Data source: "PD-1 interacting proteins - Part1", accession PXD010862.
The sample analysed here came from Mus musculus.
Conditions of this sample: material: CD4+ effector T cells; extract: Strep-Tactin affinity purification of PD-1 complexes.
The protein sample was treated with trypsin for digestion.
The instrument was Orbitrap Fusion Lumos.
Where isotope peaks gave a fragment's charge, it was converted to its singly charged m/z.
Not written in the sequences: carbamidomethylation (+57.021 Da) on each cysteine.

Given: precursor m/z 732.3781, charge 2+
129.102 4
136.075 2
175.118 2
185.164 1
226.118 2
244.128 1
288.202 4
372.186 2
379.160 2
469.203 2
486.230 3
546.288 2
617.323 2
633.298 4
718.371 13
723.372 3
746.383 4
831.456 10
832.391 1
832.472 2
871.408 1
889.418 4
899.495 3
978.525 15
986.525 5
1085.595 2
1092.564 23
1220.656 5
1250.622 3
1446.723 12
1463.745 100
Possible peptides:
#1 AGDKNFITAEELR [99%]
Chemical formula: C63H102N18O22
Theoretical neutral mass: 1462.7416 Da
Intensity explained: 81%
Bond coverage: 9 of 12
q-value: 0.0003
Protein: Alpha-actinin-4 (Actn4, P57780)
Position in protein: 857-869
Protein's organism: Mus musculus
Order taken from the database: A1-D3
Explained peaks:
129.102 4 unassigned
136.075 2 unassigned
175.118 2 y1
185.164 1 unassigned
226.118 2 unassigned
244.128 1 unassigned
288.202 4 y2
372.186 2 b4
379.160 2 unassigned
469.203 2 b5-NH3
486.230 3 b5
546.288 2 y4
617.323 2 y5
633.298 4 b6
718.371 13 y6
723.372 3 precursor-H2O^2
746.383 4 b7
831.456 10 y7
832.391 1 unassigned
832.472 2 unassigned
871.408 1 unassigned
889.418 4 unassigned
899.495 3 unassigned
978.525 15 y8
986.525 5 unassigned
1085.595 2 unassigned
1092.564 23 y9
1220.656 5 y10
1250.622 3 unassigned
1446.723 12 unassigned
1463.745 100 precursor